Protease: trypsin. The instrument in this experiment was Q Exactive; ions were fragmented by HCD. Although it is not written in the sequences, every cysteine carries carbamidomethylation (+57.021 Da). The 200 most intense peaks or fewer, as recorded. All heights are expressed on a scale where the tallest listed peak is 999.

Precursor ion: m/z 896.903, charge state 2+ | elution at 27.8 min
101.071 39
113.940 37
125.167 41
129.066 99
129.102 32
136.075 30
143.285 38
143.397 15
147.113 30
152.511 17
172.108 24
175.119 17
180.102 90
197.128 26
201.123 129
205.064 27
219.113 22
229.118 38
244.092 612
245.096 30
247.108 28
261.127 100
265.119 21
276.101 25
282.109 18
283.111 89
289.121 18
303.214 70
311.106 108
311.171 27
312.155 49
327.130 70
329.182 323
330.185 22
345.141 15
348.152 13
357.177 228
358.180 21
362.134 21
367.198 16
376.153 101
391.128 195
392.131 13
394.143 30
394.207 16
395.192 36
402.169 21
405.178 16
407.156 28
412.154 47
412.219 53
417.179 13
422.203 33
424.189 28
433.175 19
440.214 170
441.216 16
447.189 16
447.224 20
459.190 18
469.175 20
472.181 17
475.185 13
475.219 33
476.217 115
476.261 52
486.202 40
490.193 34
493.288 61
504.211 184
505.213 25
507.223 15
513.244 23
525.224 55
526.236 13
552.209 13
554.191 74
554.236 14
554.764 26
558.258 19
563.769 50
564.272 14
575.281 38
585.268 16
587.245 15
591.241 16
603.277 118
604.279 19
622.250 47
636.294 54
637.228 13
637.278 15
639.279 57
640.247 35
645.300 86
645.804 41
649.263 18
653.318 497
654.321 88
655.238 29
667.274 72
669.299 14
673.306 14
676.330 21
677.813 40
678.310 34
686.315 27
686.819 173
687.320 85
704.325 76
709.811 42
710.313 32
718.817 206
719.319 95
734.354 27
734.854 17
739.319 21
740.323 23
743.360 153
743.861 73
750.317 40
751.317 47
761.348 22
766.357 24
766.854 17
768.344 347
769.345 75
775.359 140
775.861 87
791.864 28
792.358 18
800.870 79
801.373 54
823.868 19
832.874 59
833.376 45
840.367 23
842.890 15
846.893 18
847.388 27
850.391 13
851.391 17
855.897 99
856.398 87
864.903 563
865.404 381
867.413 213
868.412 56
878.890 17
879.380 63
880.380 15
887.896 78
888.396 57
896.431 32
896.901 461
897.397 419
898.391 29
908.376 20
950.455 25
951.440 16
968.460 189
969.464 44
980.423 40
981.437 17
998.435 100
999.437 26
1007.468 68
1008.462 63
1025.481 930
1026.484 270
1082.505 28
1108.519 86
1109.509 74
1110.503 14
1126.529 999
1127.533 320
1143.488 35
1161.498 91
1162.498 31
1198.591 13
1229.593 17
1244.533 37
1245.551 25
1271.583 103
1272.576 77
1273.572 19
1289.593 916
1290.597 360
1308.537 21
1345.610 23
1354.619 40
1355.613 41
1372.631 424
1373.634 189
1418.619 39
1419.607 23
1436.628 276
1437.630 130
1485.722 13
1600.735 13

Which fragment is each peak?
mz,ion
147.113,y1
303.214,y2
493.288,y3
653.318,y4
768.344,y5
867.413,y6
968.460,y7
1025.481,y8
513.244,y8^2
1126.529,y9
563.769,y9^2
1289.593,y10
645.300,y10^2
1436.628,y11
718.817,y11^2
775.359,y12^2
832.874,y13^2
129.066,b2
244.092,b3
357.177,b4
504.211,b5
667.274,b6
129.102,y1-H2O
476.261,y3-NH3
636.294,y4-NH3
751.317,y5-NH3
850.391,y6-NH3
950.455,y7-H2O
951.440,y7-NH3
476.217,y7-NH3^2
1108.519,y9-H2O
1109.509,y9-NH3
554.764,y9-H2O^2
1271.583,y10-H2O
1372.631,y11-CH4SO
1418.619,y11-H2O
686.819,y11-CH4SO^2
709.811,y11-H2O^2
1485.722,y12-CH4SO
743.360,y12-CH4SO^2
766.357,y12-H2O^2
1600.735,y13-CH4SO
800.870,y13-CH4SO^2
823.868,y13-H2O^2
440.214,b5-CH4SO
486.202,b5-H2O
603.277,b6-CH4SO
649.263,b6-H2O
704.325,b7-CH4SO
750.317,b7-H2O
761.348,b8-CH4SO
908.376,b9-H2O
101.071,a2
329.182,a4
639.279,a6
864.903,prec-CH4SO^2
887.896,prec-H2O^2
896.901,prec^2
201.123,int(TV)
229.118,int(DI)
247.108,int(YT-H2O)
261.127,int(IM(+15.99))
265.119,int(YT)
283.111,int(M(+15.99)Y-CO)
311.106,int(M(+15.99)Y)
376.153,int(DIM(+15.99))
394.143,int(M(+15.99)YT-H2O)
412.154,int(M(+15.99)YT)
424.189,int(IM(+15.99)Y)
447.189,int(ADIM(+15.99))
469.175,int(M(+15.99)YTG)
136.075,imm Y
245.096,b3 13C
330.185,a4 13C
358.180,b4 13C
441.216,b5-CH4SO 13C
505.213,b5 13C
564.272,y9^2 13C
604.279,b6-CH4SO 13C
645.804,y10^2 13C
654.321,y4 13C
687.320,y11-CH4SO^2 13C
710.313,y11-H2O^2 13C
719.319,y11^2 13C
743.861,y12-CH4SO^2 13C
766.854,y12-H2O^2 13C
769.345,y5 13C
775.861,y12^2 13C
801.373,y13-CH4SO^2 13C
833.376,y13^2 13C
865.404,prec-CH4SO^2 13C
868.412,y6 13C
888.396,prec-H2O^2 13C
897.397,prec^2 13C
969.464,y7 13C
1026.484,y8 13C
1110.503,y9-NH3 13C
1127.533,y9 13C
1272.576,y10-H2O 13C
1273.572,y10-H2O 13C2
1290.597,y10 13C
1373.634,y11-CH4SO 13C
1437.630,y11 13C

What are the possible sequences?
#1 GADIM(+15.99)YTGTVDCW(+3.99)RK - 0.90

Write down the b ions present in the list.
b2, b3, b4, b5 and b6.

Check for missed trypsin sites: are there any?
The missed-cleavage count is 1, with no cut after R14.

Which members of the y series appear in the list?
y1, y2, y3, y4, y5, y6, y7, y8, y9, y10, y11, y12 and y13.